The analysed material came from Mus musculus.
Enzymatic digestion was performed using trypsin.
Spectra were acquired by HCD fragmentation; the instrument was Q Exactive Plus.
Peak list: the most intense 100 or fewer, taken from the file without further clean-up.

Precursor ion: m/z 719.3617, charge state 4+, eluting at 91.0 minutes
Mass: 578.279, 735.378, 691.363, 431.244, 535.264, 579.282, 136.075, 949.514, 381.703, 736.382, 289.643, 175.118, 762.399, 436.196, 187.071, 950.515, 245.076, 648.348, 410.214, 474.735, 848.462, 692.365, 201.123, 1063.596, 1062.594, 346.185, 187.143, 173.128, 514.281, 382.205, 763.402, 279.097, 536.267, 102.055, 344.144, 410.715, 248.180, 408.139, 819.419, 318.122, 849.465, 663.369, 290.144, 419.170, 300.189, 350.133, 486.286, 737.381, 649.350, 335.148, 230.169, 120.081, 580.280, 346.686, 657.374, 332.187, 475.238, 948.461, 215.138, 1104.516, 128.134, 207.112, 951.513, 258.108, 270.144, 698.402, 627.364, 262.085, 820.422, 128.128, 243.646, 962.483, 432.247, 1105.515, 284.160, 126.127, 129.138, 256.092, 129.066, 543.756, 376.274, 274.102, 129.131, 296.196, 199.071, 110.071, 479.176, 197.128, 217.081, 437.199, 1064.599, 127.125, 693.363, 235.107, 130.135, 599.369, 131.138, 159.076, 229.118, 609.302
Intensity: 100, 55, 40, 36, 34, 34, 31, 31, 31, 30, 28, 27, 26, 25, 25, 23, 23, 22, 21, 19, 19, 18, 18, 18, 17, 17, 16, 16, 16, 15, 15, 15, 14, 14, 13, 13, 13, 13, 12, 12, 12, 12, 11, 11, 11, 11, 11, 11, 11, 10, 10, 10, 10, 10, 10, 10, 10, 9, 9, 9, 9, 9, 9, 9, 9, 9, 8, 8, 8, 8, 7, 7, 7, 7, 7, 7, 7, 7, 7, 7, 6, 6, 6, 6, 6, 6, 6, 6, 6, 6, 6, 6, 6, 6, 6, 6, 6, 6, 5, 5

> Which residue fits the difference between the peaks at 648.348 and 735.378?
Subtraction gives 87.030, which matches the residue mass of serine (S) (87.032).

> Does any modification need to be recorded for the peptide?
Yes, specifically a TMT 6/10/11-plex tag on the N-terminus, oxidation on M4 and carbamidomethylation on C24.

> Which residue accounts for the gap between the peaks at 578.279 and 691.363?
The separation is 113.084, consistent with leucine or isoleucine (L/I) at residue mass 113.084.

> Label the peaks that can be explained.
y1+ at 175.118 | y2+ at 335.148 | y3+ at 436.196 | y4+ at 535.264 | y5+ at 648.348 | y6+ at 735.378 | y7+ at 848.462 | y8+ at 949.514 | y9+ at 1062.594 | b3+ at 431.244 | b4+ at 578.279 | b5+ at 691.363 | b6+ at 762.399 | b7+ at 819.419 | b8+ at 948.461 | y2-NH3+ at 318.122 | y3-NH3+ at 419.170 | b4-CH4SO+ at 514.281 | b5-CH4SO+ at 627.364 | b6-CH4SO+ at 698.402 | b10-H2O+ at 1104.516 | a5+ at 663.369 | int(AG) at 129.066 | int(GE-CO) at 159.076 | int(SL-CO) at 173.128 | int(GE) at 187.071 | int(IT-CO) at 187.143 | int(IT-H2O) at 197.128 | int(ES-H2O) at 199.071 | int(SL) at 201.123 | int(AY-CO) at 207.112 | int(IT) at 215.138 | int(ES) at 217.081 | int(EV) at 229.118 | int(AY) at 235.107 | int(DE) at 245.076 | int(GES-H2O) at 256.092 | int(AGE) at 258.108 | int(TC[+57.0215]) at 262.085 | int(GES) at 274.102 | int(YD) at 279.097 | int(SLV) at 300.189 | int(DEV) at 344.144 | int(AYD) at 350.133 | int(YDE) at 408.139 | int(AYDE) at 479.176 | E immonium at 102.055 | Y immonium at 136.075 | cleaved tag at 230.169 | reporter ion at 126.127 | reporter ion at 127.125 | reporter ion at 128.128 | reporter ion at 128.134 | reporter ion at 129.131 | reporter ion at 129.138 | reporter ion at 130.135 | reporter ion at 131.138 | b3+ 13C at 432.247 | y3+ 13C at 437.199 | y4+ 13C at 536.267 | b4+ 13C at 579.282 | y5+ 13C at 649.350 | b5+ 13C at 692.365 | b5+ 13C2 at 693.363 | y6+ 13C at 736.382 | y6+ 13C2 at 737.381 | b6+ 13C at 763.402 | b7+ 13C at 820.422 | y7+ 13C at 849.465 | y8+ 13C at 950.515 | y8+ 13C2 at 951.513 | y9+ 13C at 1063.596 | y9+ 13C2 at 1064.599 | b10-H2O+ 13C at 1105.515

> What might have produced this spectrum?
1. [+229.1629]-GSGM[+15.9949]IAGESSLAYDEVITISLVTC[+57.0215]R, 99%

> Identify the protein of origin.
Acetyl-CoA carboxylase 1 (Acaca, Q5SWU9), residues 1798 to 1822.